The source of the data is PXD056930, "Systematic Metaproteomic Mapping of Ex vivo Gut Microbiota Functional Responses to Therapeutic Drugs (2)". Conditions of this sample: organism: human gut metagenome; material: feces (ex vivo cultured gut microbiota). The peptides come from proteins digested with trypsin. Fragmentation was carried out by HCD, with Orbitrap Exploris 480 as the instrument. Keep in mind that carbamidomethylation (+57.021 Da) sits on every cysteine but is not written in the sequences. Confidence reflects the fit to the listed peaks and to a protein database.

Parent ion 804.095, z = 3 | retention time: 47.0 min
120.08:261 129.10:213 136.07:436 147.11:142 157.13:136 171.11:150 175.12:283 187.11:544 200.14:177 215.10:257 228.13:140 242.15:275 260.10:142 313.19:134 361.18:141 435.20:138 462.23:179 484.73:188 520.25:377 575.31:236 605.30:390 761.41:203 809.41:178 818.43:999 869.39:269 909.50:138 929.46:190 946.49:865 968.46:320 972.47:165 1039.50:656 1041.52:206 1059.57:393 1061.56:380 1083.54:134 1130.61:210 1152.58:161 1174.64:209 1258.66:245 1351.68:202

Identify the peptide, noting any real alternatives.
1) KDVNPDEAVAIGAAIQGSVLTGER 99%

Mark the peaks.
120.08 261 n/a
129.10 213 n/a
136.07 436 n/a
147.11 142 n/a
157.13 136 n/a
171.11 150 AV internal
175.12 283 y1
187.11 544 SV internal
200.14 177 n/a
215.10 257 DV internal
228.13 140 n/a
242.15 275 IQ internal
260.10 142 n/a
313.19 134 AIQ internal
361.18 141 y3
435.20 138 b8++
462.23 179 y4
484.73 188 b9++
520.25 377 b10++
575.31 236 y5
605.30 390 b12++
761.41 203 y7
809.41 178 n/a
818.43 999 y8
869.39 269 b8
909.50 138 n/a
929.46 190 y9-NH3
946.49 865 y9
968.46 320 b9
972.47 165 n/a
1039.50 656 b10
1041.52 206 n/a
1059.57 393 y10
1061.56 380 n/a
1083.54 134 n/a
1130.61 210 y11
1152.58 161 b11
1174.64 209 n/a
1258.66 245 y13
1351.68 202 b14

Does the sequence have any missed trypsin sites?
Missed cleavages: 1; C-terminal to K1.

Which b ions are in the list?
b8, b9, b10, b11, b12 and b14.